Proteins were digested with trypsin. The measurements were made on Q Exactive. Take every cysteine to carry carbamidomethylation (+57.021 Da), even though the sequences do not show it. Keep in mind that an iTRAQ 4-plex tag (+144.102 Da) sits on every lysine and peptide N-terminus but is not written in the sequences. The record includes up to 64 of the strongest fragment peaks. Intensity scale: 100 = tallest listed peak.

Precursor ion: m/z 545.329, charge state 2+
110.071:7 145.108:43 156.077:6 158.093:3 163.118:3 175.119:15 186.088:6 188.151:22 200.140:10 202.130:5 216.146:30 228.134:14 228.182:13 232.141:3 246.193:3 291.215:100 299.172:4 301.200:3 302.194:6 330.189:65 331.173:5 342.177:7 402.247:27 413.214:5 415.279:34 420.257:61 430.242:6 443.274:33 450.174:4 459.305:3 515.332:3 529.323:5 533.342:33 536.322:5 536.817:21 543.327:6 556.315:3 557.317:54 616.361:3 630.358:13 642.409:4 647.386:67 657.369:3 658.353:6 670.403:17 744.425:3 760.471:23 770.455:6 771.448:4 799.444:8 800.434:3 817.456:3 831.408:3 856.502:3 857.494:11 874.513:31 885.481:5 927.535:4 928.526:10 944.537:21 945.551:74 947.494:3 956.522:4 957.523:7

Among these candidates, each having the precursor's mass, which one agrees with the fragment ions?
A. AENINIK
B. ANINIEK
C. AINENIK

The answer is B, ANINIEK.

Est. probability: 99%
Marked peaks:
291.215 → y1
420.257 → y2
533.342 → y3
647.386 → y4
760.471 → y5
874.513 → y6
216.146 → b1
330.189 → b2
443.274 → b3
557.317 → b4
670.403 → b5
799.444 → b6
402.247 → y2-18
515.332 → y3-18
630.358 → y4-17
856.502 → y6-18
857.494 → y6-17
188.151 → a1
302.194 → a2
415.279 → a3
529.323 → a4
642.409 → a5
771.448 → a6
536.322 → precursor-18^2+
536.817 → precursor-17^2+
200.140 → internal NI-28
228.134 → internal NI
342.177 → internal NIN
145.108 → whole tag